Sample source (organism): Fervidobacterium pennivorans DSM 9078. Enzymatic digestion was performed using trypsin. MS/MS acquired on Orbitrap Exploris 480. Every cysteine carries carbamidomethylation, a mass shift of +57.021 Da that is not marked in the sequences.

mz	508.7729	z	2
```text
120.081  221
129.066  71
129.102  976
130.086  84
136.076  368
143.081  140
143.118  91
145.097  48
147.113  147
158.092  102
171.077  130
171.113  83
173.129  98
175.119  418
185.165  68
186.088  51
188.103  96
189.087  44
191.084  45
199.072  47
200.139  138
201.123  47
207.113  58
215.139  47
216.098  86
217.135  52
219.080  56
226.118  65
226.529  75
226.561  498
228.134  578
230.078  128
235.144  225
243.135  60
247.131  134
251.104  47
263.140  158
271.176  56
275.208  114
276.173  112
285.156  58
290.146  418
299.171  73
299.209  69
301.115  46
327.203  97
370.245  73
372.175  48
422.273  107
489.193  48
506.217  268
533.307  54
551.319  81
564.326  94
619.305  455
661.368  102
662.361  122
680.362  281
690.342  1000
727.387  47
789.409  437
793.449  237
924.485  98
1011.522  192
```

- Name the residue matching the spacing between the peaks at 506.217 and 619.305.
  The gap equals 113.088 and corresponds to leucine or isoleucine (L/I), which has a residue mass of 113.084.

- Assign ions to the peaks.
  175.119 y1 +R | 290.146 y2 +D | 506.217 y4 +TD | 619.305 y5 +I | 690.342 y6 +A | 789.409 y7 +V | 228.134 b3 +GGI | 327.203 b4 +V | 158.092 y1-NH3 | 489.193 y4-NH3 | 200.139 a3 | 299.209 a4

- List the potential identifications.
  GGIVAITDDR
Estimated probability: 0.99

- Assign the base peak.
  Peak at m/z 690.342, assigned y6: the last 6 residues (AITDDR), charge 1+.